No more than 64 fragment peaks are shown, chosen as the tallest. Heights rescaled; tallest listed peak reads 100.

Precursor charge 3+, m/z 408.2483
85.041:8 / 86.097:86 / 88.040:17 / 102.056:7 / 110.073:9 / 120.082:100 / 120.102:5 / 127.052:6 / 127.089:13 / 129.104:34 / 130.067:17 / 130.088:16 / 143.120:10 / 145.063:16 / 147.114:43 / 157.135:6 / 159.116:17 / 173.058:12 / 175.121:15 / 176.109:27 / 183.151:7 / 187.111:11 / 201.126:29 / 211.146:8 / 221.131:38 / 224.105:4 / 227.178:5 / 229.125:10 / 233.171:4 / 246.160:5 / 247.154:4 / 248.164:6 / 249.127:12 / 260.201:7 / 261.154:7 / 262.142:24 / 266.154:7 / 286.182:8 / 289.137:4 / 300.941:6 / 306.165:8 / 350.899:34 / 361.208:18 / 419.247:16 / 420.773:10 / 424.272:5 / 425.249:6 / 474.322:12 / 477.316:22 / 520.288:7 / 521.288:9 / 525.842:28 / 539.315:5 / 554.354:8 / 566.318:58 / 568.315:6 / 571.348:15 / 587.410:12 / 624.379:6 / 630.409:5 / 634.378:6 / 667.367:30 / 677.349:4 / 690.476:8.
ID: DGPIRLPIVDK
ID confidence: 0.99
Other possibilities: none in contention
Mods: none
Formula: C55H95N15O16
Theoretical neutral mass: 1221.7081 Da
Precursor mass error: +12.2 ppm
Share of listed intensity explained: 42%
Bonds covered: 8 of 10
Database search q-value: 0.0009
Precursor neutral mass: 1221.723 Da
Termini: one end was not made by the enzyme
Order taken from the database: R5-L6, P7-I8
Explained peaks: 86.097 [immonium L/I], 88.040 [a1], 129.104 [y1-H2O], 130.088 [y1-NH3], 145.063 [a2], 147.114 [y1], 173.058 [b2], 262.142 [y2], 286.182 [y5++], 350.899 [y9+++], 361.208 [y3], 420.773 [y7++], 424.272 [int. GPIR], 477.316 [y8++], 521.288 [b5-H2O], 525.842 [y9++], 554.354 [y10++], 571.348 [y5], 634.378 [b6-H2O], 690.476 [int. PIRLPI]

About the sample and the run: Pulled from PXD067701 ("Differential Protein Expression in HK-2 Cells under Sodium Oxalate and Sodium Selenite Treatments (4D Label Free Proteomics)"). The sample was prepared from Homo sapiens. Sample conditions: strain: HK-2; material: cells. Protein digestion was performed with trypsin. Spectra were recorded on Q Exactive using HCD fragmentation.